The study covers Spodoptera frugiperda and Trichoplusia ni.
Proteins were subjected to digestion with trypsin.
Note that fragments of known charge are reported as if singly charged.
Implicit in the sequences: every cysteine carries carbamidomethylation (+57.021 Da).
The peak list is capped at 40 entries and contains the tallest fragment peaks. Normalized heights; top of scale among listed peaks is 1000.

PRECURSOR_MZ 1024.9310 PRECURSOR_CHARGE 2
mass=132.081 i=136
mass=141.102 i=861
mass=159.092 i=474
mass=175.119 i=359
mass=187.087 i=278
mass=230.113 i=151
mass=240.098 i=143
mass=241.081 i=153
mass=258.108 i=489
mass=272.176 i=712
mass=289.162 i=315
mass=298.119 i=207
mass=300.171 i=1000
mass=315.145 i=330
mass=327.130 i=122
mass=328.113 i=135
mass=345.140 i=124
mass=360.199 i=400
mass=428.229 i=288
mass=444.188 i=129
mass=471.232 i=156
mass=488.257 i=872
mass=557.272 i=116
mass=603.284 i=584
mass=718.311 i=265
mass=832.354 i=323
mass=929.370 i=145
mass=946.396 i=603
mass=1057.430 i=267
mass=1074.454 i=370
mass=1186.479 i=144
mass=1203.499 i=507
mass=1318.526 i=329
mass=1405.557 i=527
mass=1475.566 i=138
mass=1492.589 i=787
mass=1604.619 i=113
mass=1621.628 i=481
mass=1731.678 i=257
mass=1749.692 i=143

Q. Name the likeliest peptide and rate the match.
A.
  LWQESSDEQNNDDQANR, near certain, 99%

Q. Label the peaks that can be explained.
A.
y1+ 175.119
y2+ 289.162
y3+ 360.199
y4+ 488.257
y5+ 603.284
y6+ 718.311
y7+ 832.354
y8+ 946.396
y9+ 1074.454
y10+ 1203.499
y11+ 1318.526
y12+ 1405.557
y13+ 1492.589
y14+ 1621.628
y15+ 1749.692
b2+ 300.171
b3+ 428.229
b4+ 557.272
y4-NH3+ 471.232
y8-NH3+ 929.370
y9-NH3+ 1057.430
y10-NH3+ 1186.479
y13-NH3+ 1475.566
y14-NH3+ 1604.619
y15-H2O+ 1731.678
a2+ 272.176
int. QE-CO 230.113
int. QE-H2O 240.098
int. QE 258.108
int. WQ 315.145
int. QES-H2O 327.130
int. QES 345.140
int. WQE 444.188
Imm-W 159.092

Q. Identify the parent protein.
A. Serrate RNA effector molecule homolog (SFRICE_004548, A0A2H1WWD3, Spodoptera frugiperda), residues 574 to 590.